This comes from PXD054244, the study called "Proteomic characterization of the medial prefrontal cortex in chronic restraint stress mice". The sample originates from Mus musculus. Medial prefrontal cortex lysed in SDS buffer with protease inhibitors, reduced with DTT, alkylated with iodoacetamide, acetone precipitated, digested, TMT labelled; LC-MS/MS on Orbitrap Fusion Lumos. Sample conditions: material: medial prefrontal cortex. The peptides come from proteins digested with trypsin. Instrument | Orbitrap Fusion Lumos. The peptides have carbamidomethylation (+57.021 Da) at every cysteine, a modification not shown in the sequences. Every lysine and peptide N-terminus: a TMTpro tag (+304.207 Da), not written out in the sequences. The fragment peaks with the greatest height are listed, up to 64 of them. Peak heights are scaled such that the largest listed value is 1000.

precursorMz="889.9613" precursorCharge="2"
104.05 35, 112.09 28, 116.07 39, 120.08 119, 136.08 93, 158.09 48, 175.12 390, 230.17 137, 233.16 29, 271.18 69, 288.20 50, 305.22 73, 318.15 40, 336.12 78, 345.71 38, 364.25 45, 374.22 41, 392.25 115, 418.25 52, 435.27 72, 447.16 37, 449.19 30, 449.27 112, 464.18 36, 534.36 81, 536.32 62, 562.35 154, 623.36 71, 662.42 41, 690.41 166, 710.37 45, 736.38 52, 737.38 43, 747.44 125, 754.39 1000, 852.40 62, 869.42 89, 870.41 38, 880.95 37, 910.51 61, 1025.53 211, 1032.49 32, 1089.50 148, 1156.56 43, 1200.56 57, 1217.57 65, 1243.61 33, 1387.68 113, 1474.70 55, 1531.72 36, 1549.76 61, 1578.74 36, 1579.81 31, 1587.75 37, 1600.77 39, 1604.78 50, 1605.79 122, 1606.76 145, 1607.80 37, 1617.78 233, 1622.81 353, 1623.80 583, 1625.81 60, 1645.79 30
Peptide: SGLQGYDMSTFIR
Posterior probability: 0.99
Chemical formula: C72[13C]7H124N18[15N]2O24S; Monoisotopic mass: 1777.8994 Da; Share of listed intensity explained: 66%; Bonds covered: 12 of 12; Source protein: Phosphatidylinositol-binding clathrin assembly protein (Picalm, Q7M6Y3); Residues: 113-125
What each peak is: 104.05 (imm(M)), 112.09 (imm(R-NH3)), 120.08 (imm(F)), 136.08 (imm(Y)), 158.09 (y1-NH3), 175.12 (y1), 271.18 (y2-NH3), 288.20 (y2), 305.22 (whole tag), 336.12 (int GYD), 364.25 (a1), 392.25 (b1), 418.25 (y3-NH3), 435.27 (y3), 449.27 (b2), 464.18 (int QGYD), 534.36 (a3), 536.32 (y4), 562.35 (b3), 623.36 (y5), 662.42 (a4), 690.41 (b4), 736.38 (y6-H2O), 737.38 (y6-NH3), 747.44 (b5), 754.39 (y6), 852.40 (y7-NH3), 869.42 (y7), 880.95 (precursor-H2O^2), 910.51 (b6), 1025.53 (b7), 1032.49 (y8), 1089.50 (y9), 1156.56 (b8), 1200.56 (y10-NH3), 1217.57 (y10), 1243.61 (b9), 1387.68 (y12), 1474.70 (b11-NH3), 1587.75 (b12-NH3), 1604.78 (b12)